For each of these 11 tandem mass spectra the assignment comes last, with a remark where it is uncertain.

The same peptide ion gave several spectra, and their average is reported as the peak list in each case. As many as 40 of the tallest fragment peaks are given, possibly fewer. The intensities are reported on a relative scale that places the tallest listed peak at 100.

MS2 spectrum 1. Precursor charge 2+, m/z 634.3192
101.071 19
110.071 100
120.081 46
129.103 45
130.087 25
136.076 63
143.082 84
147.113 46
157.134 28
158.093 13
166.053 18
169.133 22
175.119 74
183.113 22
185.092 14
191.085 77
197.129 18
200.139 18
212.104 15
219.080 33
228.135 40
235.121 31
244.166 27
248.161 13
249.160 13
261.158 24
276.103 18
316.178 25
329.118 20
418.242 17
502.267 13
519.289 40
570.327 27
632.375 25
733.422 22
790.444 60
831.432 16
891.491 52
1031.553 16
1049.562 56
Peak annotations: a_2 at 191.09; y_1 at 175.12; y_8 at 790.44; y_11 at 1049.56; y_9 at 891.49; y_5 at 519.29; b_2 at 219.08; y_6 at 632.38; y_7 at 733.42; b_3 at 276.10; y_4 at 418.24; y_11-H2O at 1031.55; y_1-NH3 at 158.09; y_5-NH3 at 502.27
Call: SMGTTGTITGVSR
Certainty: 99%
Elemental formula: C50H90N16O20S
Matched intensity: 39%
Source protein: Cysteine synthase B (cysM, P16703)

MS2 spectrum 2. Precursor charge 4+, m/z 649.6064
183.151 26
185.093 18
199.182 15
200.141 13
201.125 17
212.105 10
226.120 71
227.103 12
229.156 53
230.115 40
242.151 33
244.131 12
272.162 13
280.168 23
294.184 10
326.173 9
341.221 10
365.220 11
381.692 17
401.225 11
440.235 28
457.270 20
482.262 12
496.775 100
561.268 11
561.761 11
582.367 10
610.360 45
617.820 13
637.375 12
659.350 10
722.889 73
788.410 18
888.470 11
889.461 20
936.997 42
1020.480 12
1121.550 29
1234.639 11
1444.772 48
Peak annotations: y_12 2+ at 722.89; y_12 at 1444.77; b_6 at 610.36; y_16 2+ at 937.00; y_9 at 1121.55; y_7 at 889.46; y_13 2+ at 788.41; b_3 at 272.16; y_10 2+ at 617.82; y_12 3+ at 482.26; y_5 at 637.38; y_15 2+ at 888.47; y_10 at 1234.64; a_6 at 582.37; y_2 at 294.18
Call: SALPQILPSLMPLITMHDKNTFK
Certainty: 99%
Elemental formula: C118H195N29O32S2
Matched intensity: 38%

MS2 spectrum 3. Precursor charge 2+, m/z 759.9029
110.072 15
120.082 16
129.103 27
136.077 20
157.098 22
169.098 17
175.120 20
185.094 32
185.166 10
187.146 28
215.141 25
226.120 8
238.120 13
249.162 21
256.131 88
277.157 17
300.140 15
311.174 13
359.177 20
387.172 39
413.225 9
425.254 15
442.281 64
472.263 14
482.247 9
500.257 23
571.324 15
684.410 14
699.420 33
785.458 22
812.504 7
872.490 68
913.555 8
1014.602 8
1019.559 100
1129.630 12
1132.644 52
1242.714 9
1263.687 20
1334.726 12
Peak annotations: y_9 at 1019.56; b_3 at 256.13; y_8 at 872.49; y_4 at 442.28; y_10 at 1132.64; b_4 at 387.17; b_2 at 185.09; int. TL-CO at 187.15; int. TL at 215.14; b_5 at 500.26; y_7 at 785.46; a_2 at 157.10; y_11 at 1263.69; y_1 at 175.12; a_4 at 359.18; int. PA at 169.10; imm. F at 120.08; y_4-NH3 at 425.25; y_5 at 571.32; int. PAM at 300.14; y_6 at 684.41; a_5 at 472.26; b_3-H2O at 238.12; y_12 at 1334.73; b_5-H2O at 482.25; int. PAML at 413.23
Call: SPAMLFSTLEPGIR
Certainty: 99%
Elemental formula: C68H111N17O20S
Matched intensity: 79%

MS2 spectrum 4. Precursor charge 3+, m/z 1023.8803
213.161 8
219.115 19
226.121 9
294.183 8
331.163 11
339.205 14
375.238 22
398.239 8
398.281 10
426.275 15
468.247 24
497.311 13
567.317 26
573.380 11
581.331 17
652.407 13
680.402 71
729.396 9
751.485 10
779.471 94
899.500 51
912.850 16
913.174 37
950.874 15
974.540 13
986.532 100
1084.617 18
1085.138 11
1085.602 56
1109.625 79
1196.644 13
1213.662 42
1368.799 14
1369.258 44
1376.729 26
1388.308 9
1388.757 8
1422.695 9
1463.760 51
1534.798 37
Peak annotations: y_9 at 986.53; y_10 at 1085.60; y_8 at 899.50; y_13 at 1463.76; y_11 at 1213.66; y_14 at 1534.80; y_12 at 1376.73; y_3 at 375.24; int. VVNI at 426.28; y_11-NH3 at 1196.64; y_5 at 573.38; int. VNIA at 398.24
Call: SHKAIM[Oxidation]VNGRVVNIASYQVSPNDVVSIR
Certainty: 90%
Elemental formula: C132H221N41O41S
Matched intensity: 41%
Source protein: Small ribosomal subunit protein uS4 (rpsD, P0A7V8)

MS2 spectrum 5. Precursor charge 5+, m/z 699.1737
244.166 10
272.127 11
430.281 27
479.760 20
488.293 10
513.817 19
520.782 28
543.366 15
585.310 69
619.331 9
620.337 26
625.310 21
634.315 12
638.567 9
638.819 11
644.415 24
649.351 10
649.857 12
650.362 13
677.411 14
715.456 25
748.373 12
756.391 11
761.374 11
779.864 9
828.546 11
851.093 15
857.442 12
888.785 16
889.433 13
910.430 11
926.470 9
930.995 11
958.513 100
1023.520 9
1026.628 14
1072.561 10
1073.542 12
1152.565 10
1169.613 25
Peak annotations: y_18-NH3 2+ at 958.51; b_9 2+ at 520.78; y_4 at 430.28; y_7 at 715.46; y_6 at 644.42; b_24 3+ at 888.79; y_5 at 543.37; b_23 3+ at 851.09; b_12 2+ 2nd isotope at 650.36; b_12 2+ isotope at 649.86; b_20 3+ at 761.37; int. N[Deamidated]GV at 272.13; y_8 at 828.55; b_12 2+ at 649.35; b_25 3+ at 926.47; b_9-NH3 at 1023.52
Call: RLELRGEAN[Deamidated]GVTVYDDFAHHPTAILATLAALR
Certainty: 90%
Elemental formula: C155H247N45O47
Matched intensity: 47%
Source protein: UDP-N-acetylmuramate--L-alanyl-gamma-D-glutamyl-meso-2,6-diaminoheptandioate ligase (mpl, P37773)

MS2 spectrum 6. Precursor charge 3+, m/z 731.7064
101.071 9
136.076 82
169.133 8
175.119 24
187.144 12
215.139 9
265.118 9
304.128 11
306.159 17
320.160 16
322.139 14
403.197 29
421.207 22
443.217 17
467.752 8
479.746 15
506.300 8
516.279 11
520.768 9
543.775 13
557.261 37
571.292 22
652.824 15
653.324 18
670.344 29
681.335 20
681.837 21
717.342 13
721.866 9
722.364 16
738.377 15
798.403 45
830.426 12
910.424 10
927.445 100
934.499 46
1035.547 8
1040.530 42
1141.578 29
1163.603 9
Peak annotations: imm. Y at 136.08; y_8 at 934.50; y_1 at 175.12; y_6 at 738.38; imm. Q at 101.07; y_11 at 1163.60; y_9 at 1035.55; y_8 2+ at 467.75
Call: SN[Deamidated]HHGALIQAGATPVYLEASR
Certainty: 60%
Other candidates: SNHHGALIQ[Deamidated]AGATPVYLEASR, 30%
Source protein: Constitutive ornithine decarboxylase (speC, P21169)

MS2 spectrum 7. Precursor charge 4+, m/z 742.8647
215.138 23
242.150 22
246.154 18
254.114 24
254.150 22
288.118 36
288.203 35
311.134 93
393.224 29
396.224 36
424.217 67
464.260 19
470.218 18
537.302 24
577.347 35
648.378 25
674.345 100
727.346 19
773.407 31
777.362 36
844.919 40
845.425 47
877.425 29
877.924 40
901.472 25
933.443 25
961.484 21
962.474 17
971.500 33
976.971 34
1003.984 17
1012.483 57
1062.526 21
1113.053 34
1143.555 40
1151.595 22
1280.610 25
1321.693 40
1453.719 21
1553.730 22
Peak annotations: y_19 2+ at 1012.48; y_16 2+ isotope at 877.92; y_11 at 1143.56; y_14 2+ at 777.36; int. TGE at 288.12; y_5 at 577.35; y_18 2+ at 976.97; y_9 at 971.50; y_3 at 393.22; y_16 2+ at 877.43; y_12 at 1280.61; b_18-NH3 2+ at 933.44; y_6 at 648.38; int. VAA at 242.15; y_14 at 1553.73; y_4 at 464.26; b_7-H2O at 727.35; y_2 at 246.15; b_5-H2O at 470.22; y_19-NH3 2+ at 1003.98
Call: SITGEWATVAAQTVC[Carbamidomethyl]LHGDGEHALAFAR
Certainty: 90%
Elemental formula: C129H198N38O41S
Matched intensity: 44%
Source protein: 5-oxoprolinase subunit A (pxpA, P75746)

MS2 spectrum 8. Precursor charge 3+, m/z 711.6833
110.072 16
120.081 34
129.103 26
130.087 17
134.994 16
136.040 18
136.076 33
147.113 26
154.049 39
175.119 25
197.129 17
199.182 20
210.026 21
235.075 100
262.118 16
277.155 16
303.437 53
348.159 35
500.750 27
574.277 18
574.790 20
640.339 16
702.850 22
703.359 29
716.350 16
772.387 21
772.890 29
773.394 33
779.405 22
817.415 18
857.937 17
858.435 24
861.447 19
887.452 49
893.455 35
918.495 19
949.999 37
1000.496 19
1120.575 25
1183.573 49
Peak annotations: b_2 at 235.08; y_10 at 1183.57; y_17 2+ at 950.00; b_3 at 348.16; y_16 2+ at 893.46; imm. F at 120.08; y_13 2+ isotope at 773.39; y_13 2+ at 772.89; y_1 at 147.11; y_1-H2O at 129.10; y_15 2+ isotope at 858.44; y_16-CH4SO 2+ at 861.45; y_1-NH3 at 130.09; y_15 2+ at 857.94; imm. H at 110.07
Call: SM[Oxidation]IAGIFN[Deamidated]VPAHM[Oxidation]INDLEK
Certainty: 90%
Elemental formula: C93H149N23O30S2
Matched intensity: 46%

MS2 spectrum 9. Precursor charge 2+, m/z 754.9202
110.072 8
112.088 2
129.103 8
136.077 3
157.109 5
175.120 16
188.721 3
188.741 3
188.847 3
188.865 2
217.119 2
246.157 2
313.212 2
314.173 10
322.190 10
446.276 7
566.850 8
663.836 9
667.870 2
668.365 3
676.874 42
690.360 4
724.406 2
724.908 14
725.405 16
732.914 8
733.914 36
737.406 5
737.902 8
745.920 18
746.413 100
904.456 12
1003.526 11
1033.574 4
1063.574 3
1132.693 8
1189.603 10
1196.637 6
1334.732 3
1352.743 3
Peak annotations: precursor-NH3 2+ at 746.41; y_11 2+ at 676.87; precursor-H2O 2+ at 745.92; y_1 at 175.12; y_4 at 446.28; y_10 at 1196.64; y_1-H2O at 157.11; y_9 at 1033.57; y_11 at 1352.74; b_11 at 1334.73; imm. Y at 136.08; y_11-NH3 2+ at 668.37; b_8 at 1063.57; b_11 2+ at 667.87; imm. R-NH3 at 112.09; b_2 at 313.21; y_2 at 246.16
Call: RRYPFLTESLAR
Certainty: 99%
Elemental formula: C68H109N21O18
Matched intensity: 52%
Source protein: Aerobic glycerol-3-phosphate dehydrogenase (glpD, P13035)

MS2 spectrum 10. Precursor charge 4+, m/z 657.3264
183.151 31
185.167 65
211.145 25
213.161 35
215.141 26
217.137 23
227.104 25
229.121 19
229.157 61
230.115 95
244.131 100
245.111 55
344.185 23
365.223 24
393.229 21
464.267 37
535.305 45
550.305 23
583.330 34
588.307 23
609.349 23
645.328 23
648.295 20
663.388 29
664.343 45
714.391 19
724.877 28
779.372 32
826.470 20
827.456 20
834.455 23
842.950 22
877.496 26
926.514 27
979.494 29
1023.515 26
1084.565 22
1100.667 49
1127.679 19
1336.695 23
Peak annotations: y_6 at 664.34; y_5 at 535.31; y_4 at 464.27; y_7 at 779.37; b_11 2+ at 724.88; y_3 at 393.23
Call: RPDYIKEFWNVVNWDEAAARF
Certainty: 90%
Elemental formula: C123H172N32O33
Matched intensity: 16%
Source protein: Superoxide dismutase [Mn] (sodA, P00448)

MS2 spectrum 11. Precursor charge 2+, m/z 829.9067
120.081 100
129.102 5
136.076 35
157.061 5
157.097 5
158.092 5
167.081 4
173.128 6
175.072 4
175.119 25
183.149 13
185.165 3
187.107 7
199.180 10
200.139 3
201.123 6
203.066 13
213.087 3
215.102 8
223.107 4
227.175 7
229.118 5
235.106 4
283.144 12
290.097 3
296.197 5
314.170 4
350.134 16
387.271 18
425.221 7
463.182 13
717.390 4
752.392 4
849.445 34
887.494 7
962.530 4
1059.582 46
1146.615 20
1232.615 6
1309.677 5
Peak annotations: imm. F at 120.08; y_9 at 1059.58; imm. Y at 136.08; y_7 at 849.45; y_1 at 175.12; y_10 at 1146.62; y_3 at 387.27; b_3 at 350.13; int. PSYD at 463.18; b_2 at 203.07; int. DL-CO at 201.12; y_11 at 1309.68; y_1-NH3 at 158.09; int. DL at 229.12; a_2 at 175.07; y_6 at 752.39; y_8 at 962.53
Call: SDFYSPLPSYDLVR
Certainty: 99%
Elemental formula: C77H111N17O24
Matched intensity: 72%

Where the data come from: Species sampled: Escherichia coli. Note that fragmentation was by HCD.